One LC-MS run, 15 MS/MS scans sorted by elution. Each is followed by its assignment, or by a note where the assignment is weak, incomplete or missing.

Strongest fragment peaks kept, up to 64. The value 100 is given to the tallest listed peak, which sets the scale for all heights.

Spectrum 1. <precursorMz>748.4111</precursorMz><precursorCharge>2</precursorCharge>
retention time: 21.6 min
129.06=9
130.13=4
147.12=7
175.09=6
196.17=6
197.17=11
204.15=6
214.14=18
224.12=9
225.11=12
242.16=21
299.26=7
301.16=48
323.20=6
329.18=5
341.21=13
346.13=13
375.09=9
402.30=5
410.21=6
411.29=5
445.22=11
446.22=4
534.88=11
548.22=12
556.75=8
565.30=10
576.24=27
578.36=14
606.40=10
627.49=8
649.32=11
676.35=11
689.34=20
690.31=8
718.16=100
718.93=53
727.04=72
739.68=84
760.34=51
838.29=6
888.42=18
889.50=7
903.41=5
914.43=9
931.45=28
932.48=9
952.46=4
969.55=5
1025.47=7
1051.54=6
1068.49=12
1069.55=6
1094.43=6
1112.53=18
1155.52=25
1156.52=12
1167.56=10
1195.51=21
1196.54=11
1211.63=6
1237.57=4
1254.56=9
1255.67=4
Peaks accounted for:
175.09 y1
214.14 a2
224.12 b2-H2O
225.11 b2-NH3
242.16 b2
323.20 b3-H2O
329.18 y3-NH3
341.21 b3
346.13 y3
410.21 b4-H2O
445.22 y4
446.22 y4 isotope
534.88 y9^2
548.22 b5-NH3
565.30 b5
576.24 y5
578.36 y10^2
689.34 y6
690.31 y6 isotope
739.68 parent-H2O^2
760.34 y7
903.41 b8-NH3
914.43 y8-NH3
931.45 y8
932.48 y8 isotope
1068.49 y9
1069.55 y9 isotope
1155.52 y10
1156.52 y10 isotope
1237.57 y11-NH3
1254.56 y11
1255.67 y11 isotope
Best candidate: QLVSHK(carb)AIMVNGR (90%)

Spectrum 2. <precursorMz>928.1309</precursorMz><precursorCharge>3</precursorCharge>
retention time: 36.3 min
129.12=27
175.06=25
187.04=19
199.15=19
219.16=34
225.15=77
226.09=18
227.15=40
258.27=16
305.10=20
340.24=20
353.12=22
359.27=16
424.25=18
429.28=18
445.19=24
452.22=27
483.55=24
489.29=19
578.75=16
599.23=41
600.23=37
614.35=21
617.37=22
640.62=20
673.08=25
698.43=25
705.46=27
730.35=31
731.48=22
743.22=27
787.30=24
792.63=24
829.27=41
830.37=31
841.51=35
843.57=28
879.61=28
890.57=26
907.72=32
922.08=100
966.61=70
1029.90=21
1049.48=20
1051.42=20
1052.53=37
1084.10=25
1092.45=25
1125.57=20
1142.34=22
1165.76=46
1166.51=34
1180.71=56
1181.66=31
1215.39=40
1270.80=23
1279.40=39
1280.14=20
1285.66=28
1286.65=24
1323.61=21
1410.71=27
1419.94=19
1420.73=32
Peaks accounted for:
129.12 y1-H2O
225.15 b2
353.12 b3
424.25 a4
452.22 b4
489.29 y4
599.23 b5
617.37 y5
640.62 y11^2
673.08 b12^2
730.35 y6
743.22 b14-H2O^2
787.30 b7
829.27 y7
843.57 b16-H2O^2
879.61 b24^3
922.08 parent-H2O^3
966.61 y8
1049.48 y19^2
1092.45 y20^2
1165.76 y21^2
1180.71 y10
1181.66 y10 isotope
1215.39 y22^2
1270.80 y23-H2O^2
1280.14 y23^2
1323.61 y24^2
Best candidate: HSQVFSTAEDN(deam)QSAVTIHVLQGERK (50%) or HSQVFSTAEDNQ(deam)SAVTIHVLQGERK (35%)
Localization is not certain.

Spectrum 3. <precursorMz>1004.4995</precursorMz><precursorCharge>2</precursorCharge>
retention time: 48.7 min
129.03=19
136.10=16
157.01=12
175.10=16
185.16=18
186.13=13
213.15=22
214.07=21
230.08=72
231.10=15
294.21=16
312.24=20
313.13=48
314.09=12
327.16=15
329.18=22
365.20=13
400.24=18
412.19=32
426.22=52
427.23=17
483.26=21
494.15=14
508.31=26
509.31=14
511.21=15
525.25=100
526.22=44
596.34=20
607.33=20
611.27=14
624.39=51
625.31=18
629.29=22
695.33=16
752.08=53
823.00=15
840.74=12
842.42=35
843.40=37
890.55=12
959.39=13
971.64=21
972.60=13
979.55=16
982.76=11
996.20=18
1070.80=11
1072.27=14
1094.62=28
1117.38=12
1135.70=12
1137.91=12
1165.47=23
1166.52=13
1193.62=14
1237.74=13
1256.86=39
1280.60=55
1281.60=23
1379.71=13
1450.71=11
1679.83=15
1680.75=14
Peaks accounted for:
129.03 y1-H2O
213.15 b2-NH3
230.08 b2
294.21 y2
312.24 b3-NH3
329.18 b3
365.20 y3
426.22 b4-H2O
494.15 y4
607.33 y5
611.27 b6-H2O
629.29 b6
979.55 y8
1094.62 y9
1193.62 y10
1280.60 y11
1281.60 y11 isotope
1379.71 y12
1450.71 y13
1679.83 y15
1680.75 y15 isotope
Best candidate: TQVN(deam)NAVSVDEKDIEAFK (60%) or TQVNN(deam)AVSVDEKDIEAFK (40%)
Localization is not certain.

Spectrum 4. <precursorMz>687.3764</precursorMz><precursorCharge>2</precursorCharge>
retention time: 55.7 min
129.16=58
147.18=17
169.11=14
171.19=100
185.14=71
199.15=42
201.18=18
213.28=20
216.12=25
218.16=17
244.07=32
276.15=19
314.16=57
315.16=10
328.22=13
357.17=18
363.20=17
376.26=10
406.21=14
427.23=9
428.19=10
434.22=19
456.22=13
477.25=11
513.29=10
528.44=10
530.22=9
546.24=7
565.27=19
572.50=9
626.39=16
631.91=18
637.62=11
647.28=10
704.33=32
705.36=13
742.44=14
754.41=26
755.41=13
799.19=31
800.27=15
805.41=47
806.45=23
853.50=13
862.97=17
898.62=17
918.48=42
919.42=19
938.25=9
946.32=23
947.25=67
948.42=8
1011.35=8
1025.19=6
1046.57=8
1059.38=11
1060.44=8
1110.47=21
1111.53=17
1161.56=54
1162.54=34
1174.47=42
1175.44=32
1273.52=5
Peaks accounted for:
129.16 y1-H2O
147.18 y1
185.14 a2
201.18 y2-NH3
213.28 b2
218.16 y2
328.22 b3
406.21 y4
428.19 a4
456.22 b4
477.25 y5
647.28 y7
704.33 y8
705.36 y8 isotope
805.41 y9
806.45 y9 isotope
918.48 y10
919.42 y10 isotope
1046.57 y11
1161.56 y12
1162.54 y12 isotope
Best candidate: VIN(deam)QLTGGLAGMAK (99%)

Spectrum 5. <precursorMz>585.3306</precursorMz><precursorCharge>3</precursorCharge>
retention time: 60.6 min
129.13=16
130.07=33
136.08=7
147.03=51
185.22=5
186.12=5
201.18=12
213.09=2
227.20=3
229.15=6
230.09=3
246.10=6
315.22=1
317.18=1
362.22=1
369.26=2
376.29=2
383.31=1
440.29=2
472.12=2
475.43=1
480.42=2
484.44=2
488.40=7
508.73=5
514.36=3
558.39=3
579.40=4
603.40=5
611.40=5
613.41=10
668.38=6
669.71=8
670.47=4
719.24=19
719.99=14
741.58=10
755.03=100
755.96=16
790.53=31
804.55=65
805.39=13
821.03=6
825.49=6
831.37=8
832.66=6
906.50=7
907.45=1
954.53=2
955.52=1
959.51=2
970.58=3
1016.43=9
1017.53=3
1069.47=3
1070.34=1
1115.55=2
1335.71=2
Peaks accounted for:
129.13 y1-H2O
130.07 y1-NH3
147.03 y1
213.09 b2
229.15 y2-NH3
246.10 y2
317.18 y3
369.26 b3
579.40 parent-H2O^3
611.40 b5
613.41 b10^2
668.38 y6-NH3
669.71 b11^2
719.24 b12^2
755.03 b13^2
804.55 b14^2
825.49 b7
954.53 b8
955.52 b8 isotope
1069.47 b9
1070.34 b9 isotope
Best candidate: VIRLEVN(deam)EDRIVAVQ (98%)

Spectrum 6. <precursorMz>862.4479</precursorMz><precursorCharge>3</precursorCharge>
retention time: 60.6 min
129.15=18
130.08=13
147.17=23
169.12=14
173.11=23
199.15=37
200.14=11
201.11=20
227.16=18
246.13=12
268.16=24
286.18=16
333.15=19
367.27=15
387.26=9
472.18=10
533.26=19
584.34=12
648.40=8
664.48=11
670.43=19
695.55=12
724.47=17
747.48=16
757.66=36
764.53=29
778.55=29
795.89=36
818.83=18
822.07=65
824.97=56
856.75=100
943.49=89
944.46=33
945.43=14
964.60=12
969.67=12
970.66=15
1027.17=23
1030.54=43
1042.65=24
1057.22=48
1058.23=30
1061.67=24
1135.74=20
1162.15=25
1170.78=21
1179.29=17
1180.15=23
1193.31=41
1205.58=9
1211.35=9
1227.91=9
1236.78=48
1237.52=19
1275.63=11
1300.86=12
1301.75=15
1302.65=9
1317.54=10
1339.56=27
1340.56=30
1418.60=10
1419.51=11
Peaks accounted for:
129.15 y1-H2O
147.17 y1
173.11 a2
201.11 b2
246.13 y2
333.15 y3
472.18 b9^2 or y9^2
533.26 y5
584.34 y11^2
648.40 y6
695.55 y19^3
747.48 y7
757.66 y21^3
778.55 b14^2
795.89 y22^3
822.07 y15^2 or b15^2
824.97 y23^3
856.75 parent-H2O^3
943.49 y9 or b9
964.60 y17^2
969.67 b18^2
1027.17 b19^2
1030.54 y10
1042.65 y19^2 or b10
1061.67 b20-H2O^2
1135.74 y21^2
1170.78 b22^2
1193.31 y22^2
1211.35 b23-H2O^2
1236.78 y23^2
1317.54 b12
1418.60 b13
1419.51 b13 isotope
Best candidate: ISN(deam)GEGVERVFQTHSPVVDSISVK (95%)

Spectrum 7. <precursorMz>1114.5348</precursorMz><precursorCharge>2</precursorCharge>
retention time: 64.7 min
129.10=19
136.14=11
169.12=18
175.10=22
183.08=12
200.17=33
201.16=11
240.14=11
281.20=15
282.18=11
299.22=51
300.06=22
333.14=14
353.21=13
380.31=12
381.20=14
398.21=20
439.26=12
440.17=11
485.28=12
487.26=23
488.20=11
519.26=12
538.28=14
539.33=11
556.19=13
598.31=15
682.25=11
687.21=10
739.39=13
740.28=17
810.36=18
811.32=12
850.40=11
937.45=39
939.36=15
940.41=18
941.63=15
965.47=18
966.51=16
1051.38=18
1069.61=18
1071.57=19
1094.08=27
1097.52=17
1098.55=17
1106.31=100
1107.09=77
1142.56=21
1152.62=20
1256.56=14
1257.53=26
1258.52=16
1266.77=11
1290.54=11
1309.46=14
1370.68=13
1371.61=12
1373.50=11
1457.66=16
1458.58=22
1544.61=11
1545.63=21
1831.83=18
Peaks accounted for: none
Best candidate: none found

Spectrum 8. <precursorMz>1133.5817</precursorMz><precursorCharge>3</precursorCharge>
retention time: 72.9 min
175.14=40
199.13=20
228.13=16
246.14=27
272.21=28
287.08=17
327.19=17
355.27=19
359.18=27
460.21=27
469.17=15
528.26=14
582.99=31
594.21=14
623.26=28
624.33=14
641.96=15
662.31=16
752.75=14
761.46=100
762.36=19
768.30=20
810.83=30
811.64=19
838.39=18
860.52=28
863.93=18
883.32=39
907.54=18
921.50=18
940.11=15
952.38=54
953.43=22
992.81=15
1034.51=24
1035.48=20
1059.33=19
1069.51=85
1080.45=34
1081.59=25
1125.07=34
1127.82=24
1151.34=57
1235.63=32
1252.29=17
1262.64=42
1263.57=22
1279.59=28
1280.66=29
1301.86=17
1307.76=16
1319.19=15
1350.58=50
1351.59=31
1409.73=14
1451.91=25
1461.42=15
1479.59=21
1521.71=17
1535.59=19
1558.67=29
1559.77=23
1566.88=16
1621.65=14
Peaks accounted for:
175.14 y1
228.13 a2
246.14 y2
327.19 a3 or b6^2
355.27 b3
359.18 y3
460.21 y4
469.17 b4
582.99 b11^2
623.26 y5
624.33 y5 isotope
662.31 b13^2
761.46 b15^2
768.30 b7
810.83 b16^2
838.39 y7
860.52 b17^2
883.32 b8
952.38 y8
953.43 y8 isotope
1080.45 y9
1081.59 y9 isotope
1125.07 b22^2
1127.82 parent-H2O^3
1151.34 y10 or b23-H2O^2
1235.63 b12
1279.59 y11
1350.58 y12
1351.59 y12 isotope
1479.59 y13
1521.71 b15
1621.65 y31^2
Best candidate: RVVNPSDDPIAASQAVVLSQ(deam)AQAQNSQYTLAR (45%) or RVVNPSDDPIAASQAVVLSQAQ(deam)AQNSQYTLAR (35%) or RVVNPSDDPIAASQAVVLSQAQAQN(deam)SQYTLAR (5%) or RVVNPSDDPIAASQAVVLSQAQAQ(deam)NSQYTLAR (5%)
Localization is not certain.

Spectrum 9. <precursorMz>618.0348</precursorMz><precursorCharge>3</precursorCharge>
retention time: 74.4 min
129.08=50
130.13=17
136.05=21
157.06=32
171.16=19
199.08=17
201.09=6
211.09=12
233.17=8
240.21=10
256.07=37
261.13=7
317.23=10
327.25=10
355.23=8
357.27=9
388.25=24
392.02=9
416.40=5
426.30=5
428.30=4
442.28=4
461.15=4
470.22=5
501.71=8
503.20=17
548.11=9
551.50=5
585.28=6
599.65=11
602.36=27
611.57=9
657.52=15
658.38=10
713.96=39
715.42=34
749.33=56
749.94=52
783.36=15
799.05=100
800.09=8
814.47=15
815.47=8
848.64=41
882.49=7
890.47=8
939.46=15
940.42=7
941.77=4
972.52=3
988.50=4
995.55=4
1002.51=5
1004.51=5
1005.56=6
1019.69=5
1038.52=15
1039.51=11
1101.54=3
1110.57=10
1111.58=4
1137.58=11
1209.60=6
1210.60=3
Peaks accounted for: none
Best candidate: unassigned

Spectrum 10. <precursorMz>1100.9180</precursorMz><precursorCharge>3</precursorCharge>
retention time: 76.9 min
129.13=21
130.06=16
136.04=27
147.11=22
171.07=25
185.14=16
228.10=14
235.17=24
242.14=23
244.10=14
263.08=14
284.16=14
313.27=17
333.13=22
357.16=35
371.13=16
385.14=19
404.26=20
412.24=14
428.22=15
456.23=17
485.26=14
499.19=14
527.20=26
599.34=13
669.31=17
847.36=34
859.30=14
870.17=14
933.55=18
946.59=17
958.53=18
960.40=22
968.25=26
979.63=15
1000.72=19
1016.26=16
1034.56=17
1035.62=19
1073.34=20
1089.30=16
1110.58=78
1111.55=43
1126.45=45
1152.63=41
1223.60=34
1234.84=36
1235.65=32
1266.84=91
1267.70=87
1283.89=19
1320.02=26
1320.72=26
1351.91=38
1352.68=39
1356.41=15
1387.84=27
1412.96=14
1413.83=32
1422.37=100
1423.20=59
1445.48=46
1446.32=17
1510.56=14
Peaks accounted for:
147.11 y1
171.07 b2
284.16 b3
412.24 b4
485.26 y4-NH3
499.19 a5
527.20 b5
847.36 b17-H2O^2
958.53 y17^2
1016.26 y18^2
1223.60 y22^2
1266.84 y23^2
1351.91 y25^2
Best candidate: VALQDAGLSVSDIDDVILVGGQTRMPM(ox)VQKK selected as M+1 (35%) or VALQDAGLSVSDIDDVILVGGQTRM(ox)PMVQ(deam)KK (30%) or VALQDAGLSVSDIDDVILVGGQTRM(ox)PMVQKK selected as M+1 (20%)

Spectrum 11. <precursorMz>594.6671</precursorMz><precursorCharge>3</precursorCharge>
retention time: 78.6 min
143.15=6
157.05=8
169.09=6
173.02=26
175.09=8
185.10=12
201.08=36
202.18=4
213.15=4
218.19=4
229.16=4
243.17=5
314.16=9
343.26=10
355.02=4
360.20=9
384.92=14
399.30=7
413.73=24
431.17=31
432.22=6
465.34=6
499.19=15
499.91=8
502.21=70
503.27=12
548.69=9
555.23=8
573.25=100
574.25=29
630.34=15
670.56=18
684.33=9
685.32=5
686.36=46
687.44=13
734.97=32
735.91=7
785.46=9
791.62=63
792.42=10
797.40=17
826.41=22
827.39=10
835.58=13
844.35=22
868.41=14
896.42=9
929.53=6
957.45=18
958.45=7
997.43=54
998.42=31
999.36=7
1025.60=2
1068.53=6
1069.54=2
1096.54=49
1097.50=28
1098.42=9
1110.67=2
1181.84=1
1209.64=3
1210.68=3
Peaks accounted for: none
Best candidate: none found

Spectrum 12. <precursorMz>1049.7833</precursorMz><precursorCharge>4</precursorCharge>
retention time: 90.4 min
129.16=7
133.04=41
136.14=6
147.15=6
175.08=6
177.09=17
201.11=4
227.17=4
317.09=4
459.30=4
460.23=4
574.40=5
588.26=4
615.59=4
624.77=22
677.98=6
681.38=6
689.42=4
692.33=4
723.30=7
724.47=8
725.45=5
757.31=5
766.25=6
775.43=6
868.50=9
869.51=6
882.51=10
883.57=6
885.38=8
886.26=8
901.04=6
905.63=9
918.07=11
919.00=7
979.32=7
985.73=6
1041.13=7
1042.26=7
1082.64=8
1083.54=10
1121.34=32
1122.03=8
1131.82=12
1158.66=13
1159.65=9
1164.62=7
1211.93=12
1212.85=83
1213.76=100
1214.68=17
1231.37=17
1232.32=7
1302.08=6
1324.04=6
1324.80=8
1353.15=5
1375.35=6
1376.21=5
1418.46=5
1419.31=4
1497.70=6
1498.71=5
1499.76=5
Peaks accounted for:
136.14 Y immonium
147.15 y1
201.11 b2
574.40 y5
624.77 b11^2
681.38 b12^2
775.43 b14^2
868.50 b16^2 or y8-NH3
885.38 y8
901.04 y18^2
905.63 b8
1083.54 b20^2
1121.34 y22^2
1212.85 y35^3
1231.37 y24^2
1418.46 y28^2
Best candidate: ISEETHHALTELSTN(deam)AGYPITETLSGSGDLGQVLVDAIKK (75%)

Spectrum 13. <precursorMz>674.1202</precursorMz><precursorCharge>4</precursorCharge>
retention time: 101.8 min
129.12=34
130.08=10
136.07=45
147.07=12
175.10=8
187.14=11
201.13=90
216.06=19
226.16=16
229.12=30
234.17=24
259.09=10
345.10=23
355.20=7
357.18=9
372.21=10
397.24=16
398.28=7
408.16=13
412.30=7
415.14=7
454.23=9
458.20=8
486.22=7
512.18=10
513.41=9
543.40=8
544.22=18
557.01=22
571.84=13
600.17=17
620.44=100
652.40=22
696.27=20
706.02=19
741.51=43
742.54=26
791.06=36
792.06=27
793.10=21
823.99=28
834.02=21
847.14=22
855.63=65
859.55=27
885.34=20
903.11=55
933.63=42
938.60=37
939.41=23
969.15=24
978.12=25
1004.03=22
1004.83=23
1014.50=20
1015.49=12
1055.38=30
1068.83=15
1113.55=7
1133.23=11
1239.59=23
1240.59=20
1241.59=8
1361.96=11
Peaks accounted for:
175.10 y1
201.13 a2
229.12 b2
397.24 b4-H2O
415.14 b4
458.20 a5
486.22 b5
620.44 y11^2
706.02 y12^2
741.51 y13^2
791.06 y14^2
855.63 y15^2
885.34 b10
933.63 y17^2
969.15 y18^2
1004.83 y19^2
1055.38 y20^2
1068.83 b21^2
1113.55 b12
1239.59 y11
1240.59 y11 isotope
Best candidate: DIADAVTAAGVEVAK(carb)SEVRLPNGVLR (90%)

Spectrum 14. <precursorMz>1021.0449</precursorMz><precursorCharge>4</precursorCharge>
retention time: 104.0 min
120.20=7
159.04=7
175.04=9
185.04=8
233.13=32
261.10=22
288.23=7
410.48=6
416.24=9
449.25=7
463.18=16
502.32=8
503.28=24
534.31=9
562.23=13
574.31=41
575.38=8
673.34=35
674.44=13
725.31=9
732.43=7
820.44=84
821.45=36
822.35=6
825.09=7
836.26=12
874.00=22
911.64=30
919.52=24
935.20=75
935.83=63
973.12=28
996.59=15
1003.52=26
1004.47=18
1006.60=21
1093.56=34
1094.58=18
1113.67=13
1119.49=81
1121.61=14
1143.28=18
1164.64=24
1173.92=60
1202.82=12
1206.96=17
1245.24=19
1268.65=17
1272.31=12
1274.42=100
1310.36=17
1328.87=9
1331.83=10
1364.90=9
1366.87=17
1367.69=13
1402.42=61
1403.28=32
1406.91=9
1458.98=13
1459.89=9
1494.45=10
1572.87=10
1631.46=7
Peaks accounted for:
175.04 y1
233.13 a2
261.10 b2
288.23 y2
416.24 y3
463.18 b4
503.28 y4
534.31 a5
562.23 b5
574.31 y5
575.38 y5 isotope
673.34 y6
674.44 y6 isotope
725.31 b6
732.43 b13^2
820.44 y7
821.45 y7 isotope
822.35 b7
836.26 b22^3
874.00 b23^3
911.64 b24^3
919.52 y8
935.20 b25^3
973.12 b26^3
996.59 b27^3
1006.60 y9
1093.56 y10
1094.58 y10 isotope
1119.49 y31^3
1164.64 y11
1173.92 y32^3
1206.96 y33^3
1274.42 y35^3
1310.36 b23^2
1366.87 b24^2
1402.42 b25^2
1458.98 b26^2
1494.45 b27^2
Best candidate: FLSDVYPDGFKGHTLTLSERNQLLAIASSVFVASQLR selected as M+1 (80%) or FLSDVYPDGFKGHTLTLSERN(deam)QLLAIASSVFVASQLR (5%)

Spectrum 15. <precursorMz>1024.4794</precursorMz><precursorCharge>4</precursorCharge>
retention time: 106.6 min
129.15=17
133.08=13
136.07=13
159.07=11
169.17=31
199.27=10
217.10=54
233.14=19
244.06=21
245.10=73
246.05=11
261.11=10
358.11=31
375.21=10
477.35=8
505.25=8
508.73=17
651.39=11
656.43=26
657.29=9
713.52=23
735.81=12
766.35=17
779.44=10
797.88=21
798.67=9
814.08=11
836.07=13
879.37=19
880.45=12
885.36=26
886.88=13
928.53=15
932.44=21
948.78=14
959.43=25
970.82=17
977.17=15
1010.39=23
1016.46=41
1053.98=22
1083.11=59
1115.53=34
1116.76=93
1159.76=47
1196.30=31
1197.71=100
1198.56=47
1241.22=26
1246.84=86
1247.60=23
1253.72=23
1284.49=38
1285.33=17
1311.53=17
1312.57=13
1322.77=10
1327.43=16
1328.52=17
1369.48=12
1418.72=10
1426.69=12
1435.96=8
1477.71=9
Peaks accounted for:
129.15 y1-H2O
136.07 Y immonium
217.10 a2
245.10 b2
358.11 b3
477.35 a4
505.25 b4
508.73 y10^2
651.39 y7
656.43 y13^2
713.52 y14^2
735.81 y20^3
766.35 y8
797.88 y22^3
879.37 y9
880.45 y9 isotope
885.36 y24^3
886.88 y17^2
977.17 y26^3
1016.46 y10
1053.98 y28^3
1083.11 y29^3
1115.53 y11
1116.76 y30^3
1159.76 y31^3
1196.30 y22^2
1197.71 y32^3
1246.84 y33^3
1253.72 y23^2
1284.49 y34^3
1311.53 y13
1312.57 y13 isotope
1327.43 y24^2
Best candidate: IMLFNETSDDFEFN(deam)ADRYLFAENPVVHLDTATSGSK (55%) or IMLFNETSDDFEFNADRYLFAEN(deam)PVVHLDTATSGSK (25%) or IMLFN(deam)ETSDDFEFNADRYLFAENPVVHLDTATSGSK (5%)
Localization is not certain.

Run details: The peptides come from proteins digested with trypsin. Peptides were fragmented with HCD and the spectra were recorded on Orbitrap Fusion. Fragments were measured at unit resolution, so match them within 0.5 m/z.